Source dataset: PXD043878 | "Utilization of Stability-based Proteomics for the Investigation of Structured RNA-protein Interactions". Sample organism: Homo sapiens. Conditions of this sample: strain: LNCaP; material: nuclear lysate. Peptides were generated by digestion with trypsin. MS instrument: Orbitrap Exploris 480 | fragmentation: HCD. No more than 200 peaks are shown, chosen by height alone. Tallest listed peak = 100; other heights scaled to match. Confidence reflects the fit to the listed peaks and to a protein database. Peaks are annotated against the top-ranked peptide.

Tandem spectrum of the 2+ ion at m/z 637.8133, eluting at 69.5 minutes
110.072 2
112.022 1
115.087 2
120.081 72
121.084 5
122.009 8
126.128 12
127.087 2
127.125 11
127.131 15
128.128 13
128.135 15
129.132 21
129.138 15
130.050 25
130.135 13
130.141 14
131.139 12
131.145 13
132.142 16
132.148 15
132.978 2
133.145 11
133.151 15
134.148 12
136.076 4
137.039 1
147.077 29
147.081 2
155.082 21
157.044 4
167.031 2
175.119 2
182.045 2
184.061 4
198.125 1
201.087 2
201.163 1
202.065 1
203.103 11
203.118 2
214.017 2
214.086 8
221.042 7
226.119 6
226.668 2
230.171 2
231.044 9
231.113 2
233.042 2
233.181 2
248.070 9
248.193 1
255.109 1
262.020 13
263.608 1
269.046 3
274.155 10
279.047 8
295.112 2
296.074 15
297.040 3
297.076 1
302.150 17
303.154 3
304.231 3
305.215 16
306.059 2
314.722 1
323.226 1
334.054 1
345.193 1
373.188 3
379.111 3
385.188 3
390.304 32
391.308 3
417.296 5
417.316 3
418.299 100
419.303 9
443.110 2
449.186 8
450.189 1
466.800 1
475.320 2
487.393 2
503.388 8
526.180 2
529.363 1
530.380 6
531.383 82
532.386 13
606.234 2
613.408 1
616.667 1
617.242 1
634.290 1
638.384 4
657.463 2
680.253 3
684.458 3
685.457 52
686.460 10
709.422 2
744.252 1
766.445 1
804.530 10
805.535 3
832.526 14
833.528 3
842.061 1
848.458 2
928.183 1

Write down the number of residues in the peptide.
The peptide is 8 residues long.

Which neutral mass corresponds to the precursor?
1273.612 Da, from (m/z − 1.00728) × 2.

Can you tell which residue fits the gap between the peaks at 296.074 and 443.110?
Gap of 147.036 observed, consistent with residue mass 147.035 for methionine (M) with oxidation.

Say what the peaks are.
y1 = 147.077; y2 = 296.074; y3 = 443.110; y6 = 744.252; b1 = 418.299; b2 = 531.383; b4 = 685.457; b5 = 832.526; y2-NH3 = 279.047; y3-CH4SO = 379.111; y4-CH4SO = 526.180; y6-CH4SO = 680.253; a1 = 390.304; a2 = 503.388; a4 = 657.463; a5 = 804.530; int PG-CO = 127.087; int PG = 155.082; int M[+15.9949]C[+45.9877]-CO = 269.046; int FM[+15.9949] = 295.112; int M[+15.9949]C[+45.9877] = 297.040; int PGF = 302.150; int PGFM[+15.9949] = 449.186; F immonium = 120.081; intact tag = 305.215; reporter = 126.128; reporter = 127.125; reporter = 127.131; reporter = 128.128; reporter = 128.135; reporter = 129.132; reporter = 129.138; reporter = 130.135; reporter = 130.141; reporter = 131.139; reporter = 131.145; reporter = 132.142; reporter = 132.148; reporter = 133.145; reporter = 133.151; reporter = 134.148; F immonium isotope = 121.084; y2 isotope = 297.076; int PGF isotope = 303.154; a1 isotope = 391.308; b1 isotope = 419.303; int PGFM[+15.9949] isotope = 450.189; b2 isotope = 532.386; b4 isotope = 686.460; a5 isotope = 805.535; b5 isotope = 833.528

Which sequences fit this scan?
[+304.2071]-IIPGFM[+15.9949]C[+45.9877]Q (0.99)